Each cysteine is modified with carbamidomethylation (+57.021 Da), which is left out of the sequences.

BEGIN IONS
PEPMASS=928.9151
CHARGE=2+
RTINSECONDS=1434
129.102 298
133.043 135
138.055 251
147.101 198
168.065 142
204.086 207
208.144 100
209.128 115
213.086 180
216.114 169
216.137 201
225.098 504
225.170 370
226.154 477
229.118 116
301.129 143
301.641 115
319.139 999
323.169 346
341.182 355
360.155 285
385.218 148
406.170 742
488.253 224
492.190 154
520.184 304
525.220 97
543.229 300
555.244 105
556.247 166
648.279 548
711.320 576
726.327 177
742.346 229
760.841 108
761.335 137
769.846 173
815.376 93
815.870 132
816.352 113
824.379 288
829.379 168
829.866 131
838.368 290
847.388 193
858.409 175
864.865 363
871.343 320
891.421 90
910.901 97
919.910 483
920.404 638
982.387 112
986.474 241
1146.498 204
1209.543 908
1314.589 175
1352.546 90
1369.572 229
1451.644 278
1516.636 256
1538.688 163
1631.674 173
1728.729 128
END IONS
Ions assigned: 319.139 (y2), 406.170 (y3), 543.229 (y4), 711.320 (y6), 871.343 (y7), 1209.543 (y10), 1369.572 (y11), 1516.636 (y12), 1631.674 (y13), 1728.729 (y14), 864.865 (y14++), 226.154 (b2), 341.182 (b3), 488.253 (b4), 648.279 (b5), 858.409 (b7), 986.474 (b8), 1146.498 (b9), 1314.589 (b11), 1451.644 (b12), 726.327 (b12++), 1538.688 (b13), 769.846 (b13++), 838.368 (b14++), 301.129 (y2-H2O), 525.220 (y4-H2O), 982.387 (y8-NH3), 1352.546 (y11-NH3), 208.144 (b2-H2O), 209.128 (b2-NH3), 323.169 (b3-H2O), 760.841 (b13-H2O++), 761.335 (b13-NH3++), 829.379 (b14-H2O++), 829.866 (b14-NH3++), 919.910 (precursor-H2O++), 920.404 (precursor-NH3++), 213.086 (internal PD), 225.098 (internal HS), 360.155 (internal PDF), 520.184 (internal PDFC), 133.043 (imm(C(cam)))
ID: KPDFCPLQCPAHSHY
Confidence: confident, 99%
Lower-ranked matches: none in contention
PTMs: only the fixed ones
Formula: C82H117N23O23S2
Theoretical neutral mass: 1855.8134 Da
Precursor error: +1.2 ppm
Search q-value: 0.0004
Termini: one end was not made by the enzyme

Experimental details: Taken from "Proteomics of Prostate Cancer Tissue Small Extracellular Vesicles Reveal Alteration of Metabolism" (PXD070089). Origin (species): Mus musculus. The peptides come from proteins digested with trypsin. Mass spectrometer: Q Exactive HF. Fragmentation method: HCD.